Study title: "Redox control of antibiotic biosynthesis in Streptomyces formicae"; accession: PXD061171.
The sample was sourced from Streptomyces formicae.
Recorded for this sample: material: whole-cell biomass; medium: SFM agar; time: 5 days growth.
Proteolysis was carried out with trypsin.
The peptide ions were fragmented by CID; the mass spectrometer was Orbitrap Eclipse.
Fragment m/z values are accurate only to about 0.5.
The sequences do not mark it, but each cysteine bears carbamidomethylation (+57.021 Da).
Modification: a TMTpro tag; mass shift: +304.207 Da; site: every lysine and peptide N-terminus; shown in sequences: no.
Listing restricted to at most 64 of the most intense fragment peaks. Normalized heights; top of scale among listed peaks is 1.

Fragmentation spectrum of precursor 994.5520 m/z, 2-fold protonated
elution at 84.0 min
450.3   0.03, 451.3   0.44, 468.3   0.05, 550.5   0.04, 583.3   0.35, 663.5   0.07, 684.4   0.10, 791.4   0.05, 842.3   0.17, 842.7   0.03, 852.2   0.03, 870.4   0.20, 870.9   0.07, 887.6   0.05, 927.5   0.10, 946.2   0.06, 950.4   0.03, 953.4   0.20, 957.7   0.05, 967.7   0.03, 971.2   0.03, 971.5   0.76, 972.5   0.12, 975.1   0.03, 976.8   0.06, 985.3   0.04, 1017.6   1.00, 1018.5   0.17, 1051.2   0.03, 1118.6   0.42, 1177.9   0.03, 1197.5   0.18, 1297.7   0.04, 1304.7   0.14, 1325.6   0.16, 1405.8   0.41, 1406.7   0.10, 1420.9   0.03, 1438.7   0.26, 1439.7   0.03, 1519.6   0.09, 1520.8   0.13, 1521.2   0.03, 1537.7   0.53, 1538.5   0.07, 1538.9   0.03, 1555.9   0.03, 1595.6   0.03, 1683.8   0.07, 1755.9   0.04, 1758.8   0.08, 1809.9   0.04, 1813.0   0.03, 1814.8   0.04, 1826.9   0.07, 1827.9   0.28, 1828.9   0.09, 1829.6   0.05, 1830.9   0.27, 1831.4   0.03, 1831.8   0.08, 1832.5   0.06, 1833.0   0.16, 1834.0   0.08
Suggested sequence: YDTWTPEQLVK (prob. 99%)
Modified residues: only the fixed ones; Theoretical neutral mass: 1987.0912 Da; Cleavages seen: 9 of 10; Residues whose order the peaks leave open: P6-E7
Identified fragments:
451.3	y1
468.3	b1
550.5	y2
583.3	b2
663.5	y3
684.4	b3
791.4	y4
842.3	a4
870.4	b4
953.4	b5-H2O
971.5	b5
972.5	b5+i
1017.6	y6
1018.5	y6+i
1118.6	y7
1197.5	b7
1297.7	a8
1304.7	y8
1325.6	b8
1405.8	y9
1406.7	y9+i
1438.7	b9
1439.7	b9+i
1519.6	b10-H2O
1520.8	y10
1537.7	b10
1538.5	b10+i